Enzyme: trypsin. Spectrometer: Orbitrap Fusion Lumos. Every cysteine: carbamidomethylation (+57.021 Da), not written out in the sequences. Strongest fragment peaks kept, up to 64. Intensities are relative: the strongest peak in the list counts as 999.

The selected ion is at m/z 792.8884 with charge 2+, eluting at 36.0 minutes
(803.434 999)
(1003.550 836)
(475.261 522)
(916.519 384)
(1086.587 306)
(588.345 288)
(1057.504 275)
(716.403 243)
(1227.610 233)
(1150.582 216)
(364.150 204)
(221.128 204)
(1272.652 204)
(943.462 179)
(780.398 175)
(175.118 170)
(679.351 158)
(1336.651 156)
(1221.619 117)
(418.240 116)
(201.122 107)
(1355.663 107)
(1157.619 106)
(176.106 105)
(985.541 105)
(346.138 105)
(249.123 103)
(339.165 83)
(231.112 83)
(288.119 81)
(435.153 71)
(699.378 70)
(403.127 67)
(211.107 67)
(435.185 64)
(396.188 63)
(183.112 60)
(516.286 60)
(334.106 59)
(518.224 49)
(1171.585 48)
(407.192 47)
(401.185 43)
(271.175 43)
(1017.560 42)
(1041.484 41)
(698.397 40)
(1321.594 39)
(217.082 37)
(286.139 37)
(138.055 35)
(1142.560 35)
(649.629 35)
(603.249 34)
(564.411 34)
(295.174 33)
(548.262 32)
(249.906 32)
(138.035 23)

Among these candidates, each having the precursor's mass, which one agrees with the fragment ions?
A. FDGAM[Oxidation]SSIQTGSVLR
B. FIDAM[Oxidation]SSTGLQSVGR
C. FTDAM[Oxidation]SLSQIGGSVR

Option C, FTDAM[Oxidation]SLSQIGGSVR. Matched b and y ions per candidate: 1 for A, 3 for B and 14 for C.

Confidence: confident
Peak labels: 175.118: y1, 183.112: internal SL-H2O, 201.122: internal SL, 217.082: internal TD, 221.128: a2, 231.112: b2-H2O, 249.123: b2, 288.119: internal TDA, 334.106: internal DAM[Oxidation], 346.138: b3-H2O, 364.150: b3, 407.192: a4, 418.240: y4, 435.153: internal TDAM[Oxidation], 435.185: b4, 475.261: y5, 518.224: b5-CH4SO, 588.345: y6, 698.397: y7-H2O, 699.378: y7-NH3, 716.403: y7, 803.434: y8, 916.519: y9, 985.541: y10-H2O, 1003.550: y10, 1086.587: y11-CH4SO, 1150.582: y11, 1157.619: y12-CH4SO, 1221.619: y12, 1272.652: y13-CH4SO, 1336.651: y13
Likely interfering peptide: EVGAGLNYTYNNLR, 2+, precursor 792.39. Ions: 286.139: b3, 516.286: y4, 679.351: y5, 780.398: y6, 943.462: y7, 1057.504: y8, 1227.610: y10, 1355.663: y12